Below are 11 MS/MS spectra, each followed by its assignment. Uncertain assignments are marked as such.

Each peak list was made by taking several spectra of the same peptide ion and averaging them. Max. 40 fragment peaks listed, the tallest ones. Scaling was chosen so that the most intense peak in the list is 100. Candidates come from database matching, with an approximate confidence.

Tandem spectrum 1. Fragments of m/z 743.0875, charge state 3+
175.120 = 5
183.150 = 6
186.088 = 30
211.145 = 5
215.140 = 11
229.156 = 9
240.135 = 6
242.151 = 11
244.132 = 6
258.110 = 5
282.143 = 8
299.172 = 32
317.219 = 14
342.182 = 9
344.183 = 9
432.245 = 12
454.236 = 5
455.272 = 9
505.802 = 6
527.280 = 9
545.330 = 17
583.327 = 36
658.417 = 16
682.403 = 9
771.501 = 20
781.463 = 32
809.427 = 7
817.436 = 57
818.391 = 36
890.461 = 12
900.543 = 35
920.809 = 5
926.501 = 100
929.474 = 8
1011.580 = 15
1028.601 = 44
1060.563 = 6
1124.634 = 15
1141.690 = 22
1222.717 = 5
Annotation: y3 = 317.219, y4 = 432.245, y5 = 545.330, y6 = 658.417, y7 = 771.501, y8 = 900.543, y9 = 1028.601, y10 = 1141.690, y9-17 = 1011.580, y9-18^2+ = 505.802, NAL internal = 299.172
Proposed peptides:
1. DVAIARM(+15.99)KNALQELIIDGIK (90%)
Modifications: oxidation on M7 | Bonds covered: 8 of 19

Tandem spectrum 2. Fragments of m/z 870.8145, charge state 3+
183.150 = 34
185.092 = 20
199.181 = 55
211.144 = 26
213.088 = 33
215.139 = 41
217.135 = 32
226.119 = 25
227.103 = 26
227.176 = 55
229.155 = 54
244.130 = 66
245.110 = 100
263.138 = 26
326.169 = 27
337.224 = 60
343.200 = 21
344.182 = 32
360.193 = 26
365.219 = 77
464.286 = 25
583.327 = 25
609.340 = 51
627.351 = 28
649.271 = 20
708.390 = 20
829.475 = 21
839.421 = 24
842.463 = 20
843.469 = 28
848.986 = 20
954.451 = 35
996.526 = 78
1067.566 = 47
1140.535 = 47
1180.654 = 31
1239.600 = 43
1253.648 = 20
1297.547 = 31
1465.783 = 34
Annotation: y9 = 996.526, y10 = 1067.566, y11 = 1180.654, y14 = 1465.783, b2 = 227.176, a2 = 199.181, LTGA internal = 343.200
Proposed peptides:
1. IILTGAGTSAFIGDIIAPWLASHTGK (60%)

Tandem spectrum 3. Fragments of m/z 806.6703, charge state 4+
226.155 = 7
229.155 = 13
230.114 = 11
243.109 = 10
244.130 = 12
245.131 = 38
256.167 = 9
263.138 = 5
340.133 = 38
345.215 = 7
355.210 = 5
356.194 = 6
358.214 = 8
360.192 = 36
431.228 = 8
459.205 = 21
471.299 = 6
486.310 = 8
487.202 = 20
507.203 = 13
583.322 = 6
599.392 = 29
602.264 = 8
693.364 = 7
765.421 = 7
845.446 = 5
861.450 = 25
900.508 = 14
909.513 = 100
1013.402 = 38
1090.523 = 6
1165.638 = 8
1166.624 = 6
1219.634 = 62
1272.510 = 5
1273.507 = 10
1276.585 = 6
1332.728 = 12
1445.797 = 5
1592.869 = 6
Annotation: y3 = 345.215, y6 = 693.364, y8 = 861.450, y8^2+ = 431.228, y10 = 1090.523, y12 = 1276.585, b2 = 243.109, b3 = 356.194, b10 = 1165.638, b10^2+ = 583.322, b10 13C = 1166.624
Proposed peptides:
1. NQLPQREISVLLTQVEVDANDPAFSNPTK (90%)
Modifications: none | Bonds covered: 8 of 28

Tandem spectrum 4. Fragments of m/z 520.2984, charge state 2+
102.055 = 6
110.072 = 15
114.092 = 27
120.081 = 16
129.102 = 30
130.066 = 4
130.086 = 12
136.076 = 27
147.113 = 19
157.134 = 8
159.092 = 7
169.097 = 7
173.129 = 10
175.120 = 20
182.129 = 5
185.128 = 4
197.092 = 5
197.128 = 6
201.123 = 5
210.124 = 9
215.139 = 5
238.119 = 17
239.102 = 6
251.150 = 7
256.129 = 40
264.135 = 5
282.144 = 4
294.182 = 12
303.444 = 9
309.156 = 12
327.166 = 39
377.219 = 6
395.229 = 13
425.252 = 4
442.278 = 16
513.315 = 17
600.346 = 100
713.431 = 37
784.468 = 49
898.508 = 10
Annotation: y1 = 175.120, y4 = 442.278, y5 = 513.315, y6 = 600.346, y7 = 713.431, y8 = 784.468, y9 = 898.508, b2 = 256.129, b3 = 327.166, y4-17 = 425.252, b2-18 = 238.119, b2-17 = 239.102, b3-18 = 309.156, a1 = 114.092, AI-28 internal = 157.134, IS-28 internal = 173.129, AI internal = 185.128, IS internal = 201.123
Proposed peptides:
1. (+42.01)-VNAISAGPIR (99%)
Modifications: acetylation on the N-terminus | Bonds covered: 7 of 9

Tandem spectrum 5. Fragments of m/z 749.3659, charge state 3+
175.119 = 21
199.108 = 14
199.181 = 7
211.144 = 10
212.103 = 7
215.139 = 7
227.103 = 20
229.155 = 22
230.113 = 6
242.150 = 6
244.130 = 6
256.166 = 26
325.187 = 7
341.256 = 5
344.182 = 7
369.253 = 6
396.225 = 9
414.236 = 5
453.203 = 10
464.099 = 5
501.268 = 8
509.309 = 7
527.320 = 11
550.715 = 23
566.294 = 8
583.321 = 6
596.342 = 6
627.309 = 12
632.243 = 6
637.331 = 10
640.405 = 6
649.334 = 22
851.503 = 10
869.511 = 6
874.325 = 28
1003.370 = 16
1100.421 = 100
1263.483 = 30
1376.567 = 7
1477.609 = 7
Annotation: y1 = 175.119, y4 = 566.294, b3 = 256.166, b4 = 369.253, b6 = 527.320, b7 = 640.405, b9 = 869.511, b6-18 = 509.309, b9-18 = 851.503, a4 = 341.256, ALQT internal = 414.236
Proposed peptides:
1. AALISALQTLYPEC(+119.00)SIYDR (90%)
Modifications: cysteinylation on C14 | Bonds covered: 7 of 18

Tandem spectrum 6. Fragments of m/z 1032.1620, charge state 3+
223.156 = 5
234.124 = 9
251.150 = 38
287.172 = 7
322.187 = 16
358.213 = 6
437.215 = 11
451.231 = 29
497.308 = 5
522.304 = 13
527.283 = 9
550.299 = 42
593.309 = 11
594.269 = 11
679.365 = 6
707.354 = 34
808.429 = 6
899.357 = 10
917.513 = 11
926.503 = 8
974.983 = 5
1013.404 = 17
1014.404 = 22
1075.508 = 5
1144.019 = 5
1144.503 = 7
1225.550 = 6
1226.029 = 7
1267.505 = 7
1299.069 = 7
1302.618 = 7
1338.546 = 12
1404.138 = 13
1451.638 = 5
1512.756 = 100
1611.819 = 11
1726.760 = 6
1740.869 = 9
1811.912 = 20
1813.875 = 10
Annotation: y20^2+ = 1144.503, y21^2+ = 1226.029, b3 = 287.172, b5 = 497.308
Proposed peptides:
1. TGKPIFYTSADSVFQIAC(+162.05)HEGTFGLDK (60%)

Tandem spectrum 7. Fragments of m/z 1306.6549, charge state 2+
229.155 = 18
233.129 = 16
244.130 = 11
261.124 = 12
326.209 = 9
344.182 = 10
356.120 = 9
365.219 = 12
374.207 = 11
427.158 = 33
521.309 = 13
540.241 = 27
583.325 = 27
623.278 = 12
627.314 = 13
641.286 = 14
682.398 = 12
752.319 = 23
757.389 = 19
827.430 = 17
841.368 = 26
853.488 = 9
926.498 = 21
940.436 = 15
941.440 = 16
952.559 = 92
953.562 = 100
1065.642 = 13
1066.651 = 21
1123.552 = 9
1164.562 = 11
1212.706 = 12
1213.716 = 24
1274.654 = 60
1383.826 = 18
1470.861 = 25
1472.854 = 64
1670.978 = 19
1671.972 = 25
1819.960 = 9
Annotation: y4 = 521.309, b10-18 = 1274.654
Proposed peptides:
1. M(+15.99)YQDLIRNELNEAAETLANFLK (60%)

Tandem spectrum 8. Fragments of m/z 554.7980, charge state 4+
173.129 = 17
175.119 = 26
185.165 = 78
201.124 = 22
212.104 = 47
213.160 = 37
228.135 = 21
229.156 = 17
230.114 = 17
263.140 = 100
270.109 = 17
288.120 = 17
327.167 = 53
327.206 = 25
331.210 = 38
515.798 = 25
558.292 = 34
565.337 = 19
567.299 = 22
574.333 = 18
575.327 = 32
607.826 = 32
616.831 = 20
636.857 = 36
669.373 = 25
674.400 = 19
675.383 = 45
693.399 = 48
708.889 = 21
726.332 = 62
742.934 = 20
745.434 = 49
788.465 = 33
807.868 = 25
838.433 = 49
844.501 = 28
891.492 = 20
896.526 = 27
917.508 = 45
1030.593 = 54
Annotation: y1 = 175.119, y3 = 331.210, y5 = 574.333, y6 = 675.383, y7 = 788.465, y8 = 917.508, y9 = 1030.593, y9^2+ = 515.798, y10^2+ = 565.337, y13^2+ = 708.889, b7 = 669.373, DAT-18 internal = 270.109, DAT internal = 288.120
Proposed peptides:
1. VKAGQNAMDATVLEITKDGVR (99%)
Modifications: none | Bonds covered: 10 of 20

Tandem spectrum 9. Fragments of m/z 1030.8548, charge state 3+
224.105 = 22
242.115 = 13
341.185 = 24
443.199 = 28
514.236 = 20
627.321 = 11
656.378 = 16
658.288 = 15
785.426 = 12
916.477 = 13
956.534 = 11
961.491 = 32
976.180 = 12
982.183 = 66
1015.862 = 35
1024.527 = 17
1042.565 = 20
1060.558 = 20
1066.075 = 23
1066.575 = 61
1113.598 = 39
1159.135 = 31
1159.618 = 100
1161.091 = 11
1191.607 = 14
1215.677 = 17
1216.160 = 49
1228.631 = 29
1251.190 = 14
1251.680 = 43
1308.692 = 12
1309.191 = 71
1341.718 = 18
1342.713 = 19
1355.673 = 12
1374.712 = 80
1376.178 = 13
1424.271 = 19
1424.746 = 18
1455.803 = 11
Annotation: y6 = 656.378, y7 = 785.426, y10 = 1042.565, y11 = 1113.598, y12 = 1228.631, y13 = 1341.718, y20^2+ = 1066.075, y21^2+ = 1159.135, y22^2+ = 1215.677, y23^2+ = 1251.190, y13 13C = 1342.713
Proposed peptides:
1. TPVMD(+45.99)ALWANRPHTLIDASGLEVGLPDR (90%)
Modifications: methylthio (MMTS) blocking on D5 | Bonds covered: 10 of 27

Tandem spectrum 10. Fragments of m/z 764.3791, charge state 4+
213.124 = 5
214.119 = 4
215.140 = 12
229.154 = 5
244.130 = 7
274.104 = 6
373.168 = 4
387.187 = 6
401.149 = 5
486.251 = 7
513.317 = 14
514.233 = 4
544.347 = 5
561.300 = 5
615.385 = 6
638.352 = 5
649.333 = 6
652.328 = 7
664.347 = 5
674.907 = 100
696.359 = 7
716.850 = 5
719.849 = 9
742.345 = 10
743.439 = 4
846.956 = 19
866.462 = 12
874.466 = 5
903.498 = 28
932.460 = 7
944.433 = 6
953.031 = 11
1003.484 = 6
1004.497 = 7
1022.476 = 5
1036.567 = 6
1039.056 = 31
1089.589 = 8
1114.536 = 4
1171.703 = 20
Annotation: y6 = 544.347, y7 = 615.385, y8 = 743.439, y12^2+ = 716.850, y17^2+ = 944.433
Proposed peptides:
1. LAPDGMLLDIKPEGGDPALC(+305.07)QAALAAAK (60%)

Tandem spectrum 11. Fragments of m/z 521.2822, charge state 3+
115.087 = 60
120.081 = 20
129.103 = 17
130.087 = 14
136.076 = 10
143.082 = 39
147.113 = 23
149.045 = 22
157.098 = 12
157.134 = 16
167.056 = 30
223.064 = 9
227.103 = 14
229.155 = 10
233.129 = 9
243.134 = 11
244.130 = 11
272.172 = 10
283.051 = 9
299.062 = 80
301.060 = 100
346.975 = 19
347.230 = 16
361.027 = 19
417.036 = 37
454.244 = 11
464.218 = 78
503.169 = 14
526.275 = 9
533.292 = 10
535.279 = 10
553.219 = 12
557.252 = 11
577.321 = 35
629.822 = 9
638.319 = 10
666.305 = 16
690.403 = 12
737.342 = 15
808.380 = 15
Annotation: y1 = 147.113, y3 = 347.230, y5 = 577.321, y6 = 690.403, b2 = 143.082, y1-18 = 129.103, y1-17 = 130.087, a2 = 115.087
Proposed peptides:
1. AALE(+43.99)STLAAITESLK (90%)
Modifications: carboxylation on E4 | Bonds covered: 5 of 14

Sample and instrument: Species sampled: Escherichia coli. The method of fragmentation was HCD.